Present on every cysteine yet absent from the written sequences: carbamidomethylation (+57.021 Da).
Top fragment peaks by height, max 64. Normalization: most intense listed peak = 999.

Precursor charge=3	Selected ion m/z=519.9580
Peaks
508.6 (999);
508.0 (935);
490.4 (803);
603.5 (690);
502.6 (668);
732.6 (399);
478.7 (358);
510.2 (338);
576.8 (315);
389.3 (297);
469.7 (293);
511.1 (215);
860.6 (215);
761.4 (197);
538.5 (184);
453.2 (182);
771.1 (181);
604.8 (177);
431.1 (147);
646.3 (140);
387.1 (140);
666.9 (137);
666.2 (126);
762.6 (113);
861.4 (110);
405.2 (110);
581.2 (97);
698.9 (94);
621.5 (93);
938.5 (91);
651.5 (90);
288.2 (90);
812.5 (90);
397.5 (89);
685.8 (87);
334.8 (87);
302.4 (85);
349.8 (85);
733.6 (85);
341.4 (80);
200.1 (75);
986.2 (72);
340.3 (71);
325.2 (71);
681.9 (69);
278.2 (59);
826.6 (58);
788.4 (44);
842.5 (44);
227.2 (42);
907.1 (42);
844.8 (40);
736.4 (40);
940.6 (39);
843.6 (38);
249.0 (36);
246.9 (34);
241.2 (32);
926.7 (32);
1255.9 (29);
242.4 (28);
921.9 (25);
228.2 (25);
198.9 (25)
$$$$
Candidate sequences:
1. QKAQVE[Methyl]QELTTLR, 0.85
PTMs: methylation on E6 | Precursor mass error: -0.0 ppm | Intensity explained: 42% | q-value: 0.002 | Protein: Plectin (PLEC, Q15149) | Taxon: Homo sapiens | Measured neutral mass: 1556.852 Da
Marked peaks:
  288.2 y2
  389.3 y3
  490.4 y4
  603.5 y5
  302.4 y5++
  732.6 y6
  860.6 y7
  431.1 y7++
  502.6 y8++
  651.5 y11++
  278.2 b5++
  349.8 b6++
  826.6 b7
  478.7 b8++
  842.5 y7-H2O
  538.5 b5-NH3
  938.5 b8-NH3
  733.6 y6 iso1
  861.4 y7 iso1

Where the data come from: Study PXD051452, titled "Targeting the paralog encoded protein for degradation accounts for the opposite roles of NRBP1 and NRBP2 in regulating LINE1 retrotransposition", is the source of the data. Derived from Homo sapiens. Conditions of this sample: strain: MCF-7; material: cells; extract: immunoprecipitate, in-gel trypsin digest. The digest was prepared with trypsin. Fragment m/z values are accurate only to about 0.5.